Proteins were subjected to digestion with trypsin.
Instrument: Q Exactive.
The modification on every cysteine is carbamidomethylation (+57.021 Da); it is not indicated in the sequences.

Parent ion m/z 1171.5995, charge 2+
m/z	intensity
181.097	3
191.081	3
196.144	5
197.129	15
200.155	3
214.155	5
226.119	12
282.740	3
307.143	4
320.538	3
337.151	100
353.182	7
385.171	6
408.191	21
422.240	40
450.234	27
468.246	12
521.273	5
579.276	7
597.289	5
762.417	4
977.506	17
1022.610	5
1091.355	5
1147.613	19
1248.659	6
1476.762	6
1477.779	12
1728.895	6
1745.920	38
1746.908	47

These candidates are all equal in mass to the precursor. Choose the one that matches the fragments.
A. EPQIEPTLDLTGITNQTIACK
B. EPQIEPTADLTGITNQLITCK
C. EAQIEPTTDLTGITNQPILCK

B
Matched b and y ions by option: 4 for A, 11 for B and 1 for C.

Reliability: 99%
Fragment annotation: 307.143 y2; 408.191 y3; 521.273 y4; 762.417 y6; 977.506 y8; 1147.613 y10; 1248.659 y11; 1476.762 y13; 1745.920 y16; 468.246 b4; 597.289 b5; 1728.895 y16-NH3; 337.151 b3-H2O; 450.234 b4-H2O; 579.276 b5-H2O; 226.119 internal-PQ; 385.171 internal-PTAD